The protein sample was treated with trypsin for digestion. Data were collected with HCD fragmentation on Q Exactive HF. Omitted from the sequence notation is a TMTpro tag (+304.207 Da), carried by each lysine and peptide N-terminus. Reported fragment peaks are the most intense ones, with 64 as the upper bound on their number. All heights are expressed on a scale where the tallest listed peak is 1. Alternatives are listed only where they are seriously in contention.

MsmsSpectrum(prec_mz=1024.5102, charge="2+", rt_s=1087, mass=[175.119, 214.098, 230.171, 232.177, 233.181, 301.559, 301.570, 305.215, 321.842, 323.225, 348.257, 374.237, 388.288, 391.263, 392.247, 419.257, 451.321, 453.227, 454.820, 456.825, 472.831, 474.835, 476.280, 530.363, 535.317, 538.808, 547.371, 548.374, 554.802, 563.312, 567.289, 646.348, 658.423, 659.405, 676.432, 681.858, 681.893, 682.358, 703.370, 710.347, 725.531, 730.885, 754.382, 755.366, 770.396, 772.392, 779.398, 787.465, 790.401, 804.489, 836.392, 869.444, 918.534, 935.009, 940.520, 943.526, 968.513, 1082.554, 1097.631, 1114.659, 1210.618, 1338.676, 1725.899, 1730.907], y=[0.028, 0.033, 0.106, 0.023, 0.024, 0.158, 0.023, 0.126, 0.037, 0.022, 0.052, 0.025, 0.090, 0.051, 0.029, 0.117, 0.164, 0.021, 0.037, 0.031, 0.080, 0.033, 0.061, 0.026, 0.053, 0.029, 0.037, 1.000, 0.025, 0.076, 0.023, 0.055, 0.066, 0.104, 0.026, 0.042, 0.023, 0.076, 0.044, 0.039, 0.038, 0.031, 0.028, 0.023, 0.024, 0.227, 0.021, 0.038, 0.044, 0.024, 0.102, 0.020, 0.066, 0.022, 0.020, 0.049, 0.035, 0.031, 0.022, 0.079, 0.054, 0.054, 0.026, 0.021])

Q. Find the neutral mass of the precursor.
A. By the relation M = (m/z − 1.00728) × 2, M is 2047.006 Da.

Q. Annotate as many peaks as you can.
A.
  451.32 y(1)
  548.37 y(2)
  676.43 y(3)
  804.49 y(4)
  918.53 y(5)
  1114.66 y(7)
  1338.68 y(9)
  419.26 b(1)
  476.28 b(2)
  563.31 b(3)
  710.35 b(4)
  530.36 y(2)-H2O
  658.42 y(3)-H2O
  659.41 y(3)-NH3
  787.47 y(4)-NH3
  1097.63 y(7)-NH3
  646.35 b(4)-CH4SO
  703.37 b(5)-CH4SO
  836.39 b(6)-H3PO4
  391.26 a(1)
  535.32 a(3)
  567.29 PVNQQ internal
  305.22 intact tag

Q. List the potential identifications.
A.
1) NGSM(ox)GS(ph)PVNQQPK: 99%

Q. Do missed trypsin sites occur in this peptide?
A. No site was missed.

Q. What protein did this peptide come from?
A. Protein FAM219A (Fam219a, Q9D772), residues 39 to 51.

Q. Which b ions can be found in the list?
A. b1, b2, b3 and b4.